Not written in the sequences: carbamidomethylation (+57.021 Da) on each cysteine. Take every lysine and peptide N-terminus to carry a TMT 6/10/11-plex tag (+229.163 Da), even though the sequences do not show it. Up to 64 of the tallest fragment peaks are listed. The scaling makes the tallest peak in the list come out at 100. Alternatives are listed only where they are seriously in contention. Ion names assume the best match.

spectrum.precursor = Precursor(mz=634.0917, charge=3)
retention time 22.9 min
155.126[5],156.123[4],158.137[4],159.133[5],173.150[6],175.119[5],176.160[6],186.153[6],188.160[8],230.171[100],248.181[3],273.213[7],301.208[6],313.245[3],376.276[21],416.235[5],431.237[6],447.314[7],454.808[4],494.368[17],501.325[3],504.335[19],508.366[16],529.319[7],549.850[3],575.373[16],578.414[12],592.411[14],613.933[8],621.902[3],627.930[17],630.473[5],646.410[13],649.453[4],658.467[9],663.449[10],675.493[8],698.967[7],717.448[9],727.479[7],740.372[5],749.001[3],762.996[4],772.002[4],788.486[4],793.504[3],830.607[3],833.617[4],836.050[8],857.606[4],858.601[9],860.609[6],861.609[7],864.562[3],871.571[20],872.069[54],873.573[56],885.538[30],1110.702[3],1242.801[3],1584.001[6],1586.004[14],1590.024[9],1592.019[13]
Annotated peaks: 376.276 is y1 +K; 447.314 is y2 +A; 504.335 is y3 +G; 575.373 is y4 +A; 646.410 is y5 +A; 717.448 is y6 +A; 788.486 is y7 +A; 885.538 is y8 +P; 1242.801 is y9 +K; 621.902 is y9^2; 301.208 is b1 +A; 658.467 is b2 +K; 508.366 is b3^2 +K; 592.411 is b5^2 +PA; 627.930 is b6^2 +A; 663.449 is b7^2 +A; 698.967 is b8^2 +A; 727.479 is b9^2 +G; 762.996 is b10^2 +A; 273.213 is a1; 630.473 is a2; 230.171 is tag ion
Peptide call: AKKPAAAAGAK
Confidence in the match: 0.99
Mods: only the fixed ones; Error: +4.8 ppm; Bonds covered: 10 of 10; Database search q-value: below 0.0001; Measured neutral mass: 1899.253 Da; Residues whose order the peaks leave open: none

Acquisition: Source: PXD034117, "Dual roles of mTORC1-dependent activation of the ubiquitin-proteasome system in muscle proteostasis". Taxon: Mus musculus. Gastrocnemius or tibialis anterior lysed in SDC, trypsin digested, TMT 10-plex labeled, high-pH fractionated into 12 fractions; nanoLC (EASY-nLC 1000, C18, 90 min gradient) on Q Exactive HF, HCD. The digest was prepared with trypsin. MS/MS acquired on Q Exactive HF.